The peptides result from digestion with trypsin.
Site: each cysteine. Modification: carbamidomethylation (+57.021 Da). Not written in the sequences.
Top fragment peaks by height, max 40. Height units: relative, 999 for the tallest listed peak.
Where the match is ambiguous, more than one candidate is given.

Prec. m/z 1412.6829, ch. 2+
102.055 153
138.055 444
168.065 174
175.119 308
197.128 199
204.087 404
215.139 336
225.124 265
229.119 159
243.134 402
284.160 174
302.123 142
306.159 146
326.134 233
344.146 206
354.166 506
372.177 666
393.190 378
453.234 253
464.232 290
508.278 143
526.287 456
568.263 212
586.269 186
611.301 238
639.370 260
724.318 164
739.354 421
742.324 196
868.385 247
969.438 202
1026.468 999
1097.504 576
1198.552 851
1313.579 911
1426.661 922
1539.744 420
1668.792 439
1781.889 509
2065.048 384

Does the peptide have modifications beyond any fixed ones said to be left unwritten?
No, none.

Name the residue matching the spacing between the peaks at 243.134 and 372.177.
Gap of 129.043 observed, consistent with residue mass 129.043 for glutamate (E).

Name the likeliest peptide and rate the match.
EIEVDSSPSVLEILDTAGTEQFASMR (secure, 99%)

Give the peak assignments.
ion	m/z
a_1	102.055
y_1	175.119
a_2	215.139
b_2-H2O	225.124
internal EV	229.119
b_2	243.134
internal PSV	284.160
y_2	306.159
internal EVD-H2O	326.134
internal EVD	344.146
b_3-H2O	354.166
b_3	372.177
y_3	393.190
b_4-H2O	453.234
y_4	464.232
internal PSVLE	526.287
b_5-H2O	568.263
b_5	586.269
y_5	611.301
internal PSVLEI	639.370
y_6	739.354
b_7-H2O	742.324
y_8	969.438
y_9	1026.468
y_10	1097.504
y_11	1198.552
y_12	1313.579
y_13	1426.661
y_14	1539.744
y_15	1668.792
y_16	1781.889
y_19	2065.048